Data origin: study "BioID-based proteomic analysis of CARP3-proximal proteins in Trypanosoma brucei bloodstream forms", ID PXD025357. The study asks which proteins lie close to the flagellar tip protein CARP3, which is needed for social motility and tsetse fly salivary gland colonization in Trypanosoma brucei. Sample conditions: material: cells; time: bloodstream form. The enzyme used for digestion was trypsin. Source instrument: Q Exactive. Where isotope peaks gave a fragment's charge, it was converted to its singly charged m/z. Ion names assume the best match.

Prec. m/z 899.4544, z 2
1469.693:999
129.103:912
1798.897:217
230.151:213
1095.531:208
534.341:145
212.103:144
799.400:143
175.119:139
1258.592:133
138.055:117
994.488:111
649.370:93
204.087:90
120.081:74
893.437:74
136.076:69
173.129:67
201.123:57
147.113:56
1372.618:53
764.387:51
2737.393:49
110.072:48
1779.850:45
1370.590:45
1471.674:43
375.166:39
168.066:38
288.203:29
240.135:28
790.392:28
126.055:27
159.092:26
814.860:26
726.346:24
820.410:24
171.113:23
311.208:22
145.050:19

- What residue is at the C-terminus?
  Arginine (R).

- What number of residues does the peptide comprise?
  Peptide length = 15 residues.

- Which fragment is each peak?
  - 120.081: imm(F)
- 136.076: imm(Y)
- 173.129: a2
- 175.119: y1
- 201.123: b2
- 212.103: internal-PN
- 230.151: internal-TK
- 288.203: y2
- 311.208: b3-H2O
- 375.166: internal-PNY
- 534.341: y4
- 649.370: y5
- 726.346: y12-H2O++
- 764.387: y6
- 790.392: y13-H2O++
- 799.400: y13++
- 893.437: y7
- 994.488: y8
- 1095.531: y9
- 1258.592: y10
- 1372.618: y11
- 1469.693: y12

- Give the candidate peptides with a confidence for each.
  VTKPNYTTEDDFVLR - 99%

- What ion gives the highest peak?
  The ion y12 accounts for m/z 1469.693: the last 12 residues (PNYTTEDDFVLR), charge 1+.

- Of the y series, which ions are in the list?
  y1, y2, y4, y5, y6, y7, y8, y9, y10, y11, y12 and y13.

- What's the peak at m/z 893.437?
  m/z 893.437 is due to y7, that is, the last 7 residues (EDDFVLR), charge 1+.

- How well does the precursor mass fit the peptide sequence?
  By calculation the m/z is 899.4545, which means an error of -0.1 ppm.